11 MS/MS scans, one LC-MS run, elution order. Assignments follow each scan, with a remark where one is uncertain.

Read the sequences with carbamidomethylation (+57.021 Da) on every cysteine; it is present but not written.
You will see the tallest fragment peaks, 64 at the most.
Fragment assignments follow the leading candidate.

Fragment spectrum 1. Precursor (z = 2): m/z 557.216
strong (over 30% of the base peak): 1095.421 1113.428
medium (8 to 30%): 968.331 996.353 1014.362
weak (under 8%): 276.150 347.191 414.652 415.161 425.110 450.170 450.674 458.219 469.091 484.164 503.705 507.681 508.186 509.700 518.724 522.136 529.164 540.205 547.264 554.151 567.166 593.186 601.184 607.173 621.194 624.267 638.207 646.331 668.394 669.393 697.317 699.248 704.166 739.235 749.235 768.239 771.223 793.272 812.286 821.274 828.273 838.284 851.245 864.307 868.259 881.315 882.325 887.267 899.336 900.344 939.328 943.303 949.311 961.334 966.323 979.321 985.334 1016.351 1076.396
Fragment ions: {"276.150": "y2 +EK", "347.191": "y3 +A", "547.264": "y5 +AE", "646.331": "y6 +V", "414.652": "y7++ +E[Cation:Fe]", "899.336": "y8 +A", "450.170": "y8++", "1014.362": "y9 +D", "507.681": "y9++", "567.166": "b5", "638.207": "b6 +A", "838.284": "b8 +EA", "458.219": "y4-H2O", "881.315": "y8-H2O", "996.353": "y9-H2O", "749.235": "b7-H2O", "949.311": "b9-H2O", "1113.428": "precursor", "882.325": "y8-H2O iso1"}
Hits:
  VDAEVAEAEK + an iron(III) ion in place of three protons (+52.911 Da) (site open) - high, 90%

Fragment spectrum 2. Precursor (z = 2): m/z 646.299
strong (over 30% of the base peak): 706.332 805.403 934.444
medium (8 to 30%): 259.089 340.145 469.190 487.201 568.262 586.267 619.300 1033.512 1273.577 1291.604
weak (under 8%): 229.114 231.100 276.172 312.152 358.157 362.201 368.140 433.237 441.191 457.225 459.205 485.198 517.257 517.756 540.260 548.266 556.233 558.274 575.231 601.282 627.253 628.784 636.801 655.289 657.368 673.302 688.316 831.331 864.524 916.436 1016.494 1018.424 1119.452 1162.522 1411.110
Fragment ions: {"362.201": "y4", "433.237": "y5 +A", "548.266": "y6 +D", "619.300": "y7 +A", "706.332": "y8 +S", "805.403": "y9 +V", "934.444": "y10 +E", "1033.512": "y11 +V", "517.257": "y11++", "259.089": "b2 +EE", "358.157": "b3 +V", "487.201": "b4 +E", "586.267": "b5 +V", "673.302": "b6 +S", "601.282": "y7-H2O", "688.316": "y8-H2O", "916.436": "y10-H2O", "459.205": "y10-NH3++", "1016.494": "y11-NH3", "340.145": "b3-H2O", "469.190": "b4-H2O", "568.262": "b5-H2O", "655.289": "b6-H2O", "231.100": "a2", "558.274": "a5", "457.225": "internal EVEV"}
Hits:
  EEVEVSADASAGK - very high, 99%
Calculated mass: 1290.5939 Da
Peptide ends: one end was not made by the enzyme

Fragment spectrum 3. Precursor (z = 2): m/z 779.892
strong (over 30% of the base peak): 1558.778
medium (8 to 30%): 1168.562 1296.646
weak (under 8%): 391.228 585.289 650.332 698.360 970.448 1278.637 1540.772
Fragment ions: {"970.448": "y8", "1168.562": "y10 +PT", "1296.646": "y11 +K", "698.360": "y12++ +V", "391.228": "b3 +YVK", "1278.637": "y11-H2O", "1558.778": "precursor"}
Hits:
  YVKPTFQDGQTFK - high, 90%
Calculated mass: 1557.7827 Da
Peptide ends: one end was not made by the enzyme

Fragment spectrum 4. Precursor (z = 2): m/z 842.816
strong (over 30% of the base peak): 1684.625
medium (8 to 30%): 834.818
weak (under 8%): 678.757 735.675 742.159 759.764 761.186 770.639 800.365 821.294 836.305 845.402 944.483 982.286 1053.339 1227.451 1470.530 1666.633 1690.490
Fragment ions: {"845.402": "y9", "944.483": "y10 +V", "1470.530": "y15", "982.286": "b10", "1053.339": "b11 +A", "1684.625": "precursor"}
Hits:
  VDDEGGDVAAAEADAAR plus an iron(III) ion in place of three protons (+52.911 Da), site not determined - low, 40%

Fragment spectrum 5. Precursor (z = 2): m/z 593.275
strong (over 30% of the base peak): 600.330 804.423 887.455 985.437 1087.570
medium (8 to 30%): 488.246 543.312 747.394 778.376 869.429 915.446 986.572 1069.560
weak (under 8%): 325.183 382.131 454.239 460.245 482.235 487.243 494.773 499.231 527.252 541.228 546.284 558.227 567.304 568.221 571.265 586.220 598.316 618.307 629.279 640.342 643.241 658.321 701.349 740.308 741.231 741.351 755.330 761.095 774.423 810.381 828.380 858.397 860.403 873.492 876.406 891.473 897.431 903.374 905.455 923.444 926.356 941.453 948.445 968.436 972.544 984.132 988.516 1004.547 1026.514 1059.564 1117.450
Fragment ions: {"543.312": "y5", "600.330": "y6 +G", "747.394": "y7 +F", "804.423": "y8 +G", "985.437": "y9 +T[Phospho]", "382.131": "b3 +TVT[Phospho]", "586.220": "b5 +GF", "643.241": "b6 +G", "740.308": "b7 +P", "926.356": "b9 +GE", "887.455": "y9-H3PO4", "488.246": "b5-H3PO4", "568.221": "b5-H2O", "828.380": "b9-H3PO4", "941.453": "b10-H3PO4", "558.227": "a5"}
Hits:
  TVT[Phospho]GFGPGEIK - moderate, 75%
  T[Phospho]VTGFGPGEIK - very low, 25%
These differ only in where the modification sits.

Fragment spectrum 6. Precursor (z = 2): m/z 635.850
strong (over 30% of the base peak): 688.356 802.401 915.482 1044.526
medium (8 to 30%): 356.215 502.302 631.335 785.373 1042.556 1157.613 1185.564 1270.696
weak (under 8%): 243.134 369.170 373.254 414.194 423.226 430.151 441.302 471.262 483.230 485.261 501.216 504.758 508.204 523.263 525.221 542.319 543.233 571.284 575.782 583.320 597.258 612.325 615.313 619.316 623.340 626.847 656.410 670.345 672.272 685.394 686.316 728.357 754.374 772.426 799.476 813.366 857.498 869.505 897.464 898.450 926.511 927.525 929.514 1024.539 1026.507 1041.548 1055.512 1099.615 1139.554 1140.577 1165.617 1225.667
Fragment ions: {"373.254": "y3 +VVR", "502.302": "y4 +E", "631.335": "y5 +E", "688.356": "y6 +G", "802.401": "y7 +N", "915.482": "y8 +L", "1044.526": "y9 +E", "1157.613": "y10 +L", "356.215": "b3 +ILE", "898.450": "b8", "485.261": "y4-NH3", "670.345": "y6-H2O", "785.373": "y7-NH3", "897.464": "y8-H2O", "1026.507": "y9-H2O", "1140.577": "y10-NH3", "623.340": "b6-NH3", "626.847": "precursor-H2O++", "1270.696": "precursor", "243.134": "internal LE", "414.194": "internal ELNG", "430.151": "internal NGEE"}
Hits:
  ILELNGEEVVR - very high, 99%
Calculated mass: 1269.6929 Da
Peptide ends: one end was not made by the enzyme

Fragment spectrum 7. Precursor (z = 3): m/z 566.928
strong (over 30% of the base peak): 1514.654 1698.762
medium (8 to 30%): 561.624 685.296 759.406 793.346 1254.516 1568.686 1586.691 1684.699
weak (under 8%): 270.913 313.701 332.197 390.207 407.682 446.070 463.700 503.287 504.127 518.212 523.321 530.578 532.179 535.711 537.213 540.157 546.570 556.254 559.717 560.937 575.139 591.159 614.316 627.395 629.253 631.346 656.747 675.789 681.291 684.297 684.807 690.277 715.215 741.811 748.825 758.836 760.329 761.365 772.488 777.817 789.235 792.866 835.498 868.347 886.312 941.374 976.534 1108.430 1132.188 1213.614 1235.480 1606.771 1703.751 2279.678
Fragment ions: {"390.207": "y3 +QSR", "503.287": "y4 +L", "631.346": "y5 +Q", "759.406": "y6 +Q", "1254.516": "y10", "684.297": "y11++ +L", "1514.654": "y12 +F", "793.346": "y13++ +A", "332.197": "b3 +IAF", "614.316": "y5-NH3", "675.789": "y11-NH3++", "748.825": "y12-H2O++", "1568.686": "y13-NH3", "560.937": "precursor-H2O+++", "1698.762": "precursor"}
Hits:
  IAFLENQAQQLQSR with an iron(III) ion in place of three protons (+52.911 Da) (unlocalised) - high, 90%

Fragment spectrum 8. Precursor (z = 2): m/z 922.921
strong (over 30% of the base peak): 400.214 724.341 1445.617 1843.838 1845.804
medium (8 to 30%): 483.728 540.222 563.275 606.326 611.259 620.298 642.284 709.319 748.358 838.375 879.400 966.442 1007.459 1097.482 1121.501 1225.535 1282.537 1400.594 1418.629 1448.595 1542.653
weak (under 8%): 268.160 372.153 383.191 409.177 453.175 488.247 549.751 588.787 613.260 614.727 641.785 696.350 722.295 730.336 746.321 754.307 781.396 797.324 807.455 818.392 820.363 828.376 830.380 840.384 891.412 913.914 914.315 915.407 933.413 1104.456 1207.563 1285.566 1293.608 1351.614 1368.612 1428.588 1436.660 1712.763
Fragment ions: {"400.214": "y4", "563.275": "y5 +Y", "620.298": "y6 +G", "748.358": "y7 +Q", "879.400": "y8 +M", "1007.459": "y9 +Q", "1121.501": "y10 +N", "1436.660": "y13 +MAI", "409.177": "b4", "540.222": "b5 +M", "611.259": "b6 +A", "724.341": "b7 +I", "838.375": "b8 +N", "966.442": "b9 +Q", "483.728": "b9++", "1097.482": "b10 +M", "1225.535": "b11 +Q", "1282.537": "b12 +G", "641.785": "b12++", "1445.617": "b13 +Y", "1542.653": "b14 +P", "828.376": "b15++ +I", "1712.763": "b16 +G", "383.191": "y4-NH3", "1104.456": "y10-NH3", "820.363": "b8-H2O", "1428.588": "b13-NH3", "696.350": "a7", "913.914": "precursor-H2O++"}
Hits:
  HAAEMAINQMQGYPIGN - very high, 99%
Calculated mass: 1843.8345 Da
Peptide ends: one end was not made by the enzyme

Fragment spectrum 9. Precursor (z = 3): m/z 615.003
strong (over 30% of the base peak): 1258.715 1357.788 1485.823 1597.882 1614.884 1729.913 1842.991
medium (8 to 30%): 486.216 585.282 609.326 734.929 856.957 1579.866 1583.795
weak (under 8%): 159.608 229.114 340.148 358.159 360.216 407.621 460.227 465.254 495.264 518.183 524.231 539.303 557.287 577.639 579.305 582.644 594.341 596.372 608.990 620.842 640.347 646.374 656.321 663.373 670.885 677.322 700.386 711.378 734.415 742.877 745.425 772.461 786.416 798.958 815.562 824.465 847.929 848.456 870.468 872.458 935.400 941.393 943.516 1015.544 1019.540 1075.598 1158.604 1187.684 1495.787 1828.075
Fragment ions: {"360.216": "y3 +NVK", "711.378": "y6 +DHV", "824.465": "y7 +L", "1187.684": "y10 +LLH", "594.341": "y10++", "1258.715": "y11 +A", "1357.788": "y12 +V", "1485.823": "y13 +Q", "1614.884": "y14 +E", "1729.913": "y15 +D", "229.114": "b2 +LD", "358.159": "b3 +E", "486.216": "b4 +Q", "585.282": "b5 +V", "656.321": "b6 +A", "1019.540": "b9 +LLH", "943.516": "y8-H2O", "670.885": "y12-NH3++", "734.415": "y13-H2O++", "1597.882": "y14-NH3", "856.957": "y15-NH3++", "340.148": "b3-H2O", "557.287": "a5", "608.990": "precursor-H2O+++", "609.326": "precursor-NH3+++", "1842.991": "precursor"}
Hits:
  LDEQVALLHLDHVNVK - very high, 99%
Calculated mass: 1841.9999 Da
Peptide ends: one end was not made by the enzyme

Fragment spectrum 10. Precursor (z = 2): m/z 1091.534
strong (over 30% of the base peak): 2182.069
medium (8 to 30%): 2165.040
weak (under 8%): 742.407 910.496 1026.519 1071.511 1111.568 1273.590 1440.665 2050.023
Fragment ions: {"742.407": "y7", "910.496": "y9 +PA", "1111.568": "y11 +SN", "1071.511": "b9", "1440.665": "b13", "2050.023": "b19", "2182.069": "precursor"}
Hits:
  QLHEESSFISNPAPSVVVQN - low, 60%

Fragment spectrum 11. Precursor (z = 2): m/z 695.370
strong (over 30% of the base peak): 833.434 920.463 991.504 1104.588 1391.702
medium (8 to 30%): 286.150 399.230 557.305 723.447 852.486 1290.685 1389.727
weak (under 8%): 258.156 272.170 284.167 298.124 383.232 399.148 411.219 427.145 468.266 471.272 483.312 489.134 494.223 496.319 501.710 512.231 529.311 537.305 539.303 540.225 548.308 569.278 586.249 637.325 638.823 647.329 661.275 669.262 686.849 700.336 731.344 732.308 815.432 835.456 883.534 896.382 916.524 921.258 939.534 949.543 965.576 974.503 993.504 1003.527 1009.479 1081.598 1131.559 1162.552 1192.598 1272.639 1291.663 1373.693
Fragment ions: {"833.434": "y7", "920.463": "y8 +S", "991.504": "y9 +A", "1104.588": "y10 +L", "286.150": "b2 +VW", "557.305": "b5 +LAS", "815.432": "y7-H2O", "637.325": "y11-NH3++", "258.156": "a2", "529.311": "a5", "686.849": "precursor-NH3++", "1389.727": "precursor"}
Hits:
  VWLASPEAEFLK - high, 90%
Calculated mass: 1388.7340 Da
Peptide ends: one end was not made by the enzyme

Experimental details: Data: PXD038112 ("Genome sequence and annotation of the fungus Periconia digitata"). Source organism: Periconia digitata. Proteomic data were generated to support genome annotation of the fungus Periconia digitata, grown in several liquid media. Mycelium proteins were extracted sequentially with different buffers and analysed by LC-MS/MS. Sample conditions: strain: Y3 (CNCM I-4278); material: mycelium. Digest: trypsin. Acquisition was done on timsTOF Pro.